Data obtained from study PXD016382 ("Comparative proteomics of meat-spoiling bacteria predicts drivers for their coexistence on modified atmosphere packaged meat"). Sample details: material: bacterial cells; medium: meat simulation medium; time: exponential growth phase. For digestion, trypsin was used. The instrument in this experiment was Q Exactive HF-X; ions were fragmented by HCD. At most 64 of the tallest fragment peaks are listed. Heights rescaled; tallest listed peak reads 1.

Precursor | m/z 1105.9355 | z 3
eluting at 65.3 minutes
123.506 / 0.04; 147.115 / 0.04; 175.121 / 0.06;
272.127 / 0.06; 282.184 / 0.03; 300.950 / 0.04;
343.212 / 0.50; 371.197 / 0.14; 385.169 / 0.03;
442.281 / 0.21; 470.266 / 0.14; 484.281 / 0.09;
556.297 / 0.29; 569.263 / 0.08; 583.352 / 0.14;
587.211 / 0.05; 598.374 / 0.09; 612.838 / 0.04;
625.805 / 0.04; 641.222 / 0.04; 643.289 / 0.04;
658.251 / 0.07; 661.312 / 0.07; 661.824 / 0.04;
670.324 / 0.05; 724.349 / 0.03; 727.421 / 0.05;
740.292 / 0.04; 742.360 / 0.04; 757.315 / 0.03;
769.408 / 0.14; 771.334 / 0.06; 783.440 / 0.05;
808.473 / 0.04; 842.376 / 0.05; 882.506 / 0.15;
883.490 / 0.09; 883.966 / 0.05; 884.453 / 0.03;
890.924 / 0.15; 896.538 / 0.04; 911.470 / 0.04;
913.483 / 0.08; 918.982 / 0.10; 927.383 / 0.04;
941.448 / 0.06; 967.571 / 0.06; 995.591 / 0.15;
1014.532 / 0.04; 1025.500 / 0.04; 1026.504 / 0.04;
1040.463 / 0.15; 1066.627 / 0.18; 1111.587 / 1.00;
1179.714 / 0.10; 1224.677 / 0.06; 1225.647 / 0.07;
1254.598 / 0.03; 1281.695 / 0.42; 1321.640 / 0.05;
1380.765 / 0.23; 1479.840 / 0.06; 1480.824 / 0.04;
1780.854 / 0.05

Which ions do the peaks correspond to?
175.121 [y1], 272.127 [b3], 343.212 [y3], 371.197 [b4], 442.281 [y4], 470.266 [b5], 556.297 [y11 2+], 583.352 [b6], 598.374 [y6], 612.838 [y12 2+], 727.421 [y7], 882.506 [b9], 913.483 [y9], 995.591 [b10], 1014.532 [y10], 1066.627 [b11], 1111.587 [y11], 1179.714 [b12], 1224.677 [y12], 1281.695 [y13], 1380.765 [y14], 1479.840 [y15]

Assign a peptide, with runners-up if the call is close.
VGDVVIGELLAIDNDNQAVVGLPTGEEGVVPAR, 0.99

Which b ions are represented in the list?
b3, b4, b5, b6, b9, b10, b11 and b12.

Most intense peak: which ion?
Ion y11 is the peak at m/z 1111.587: the last 11 residues (PTGEEGVVPAR), charge 1+.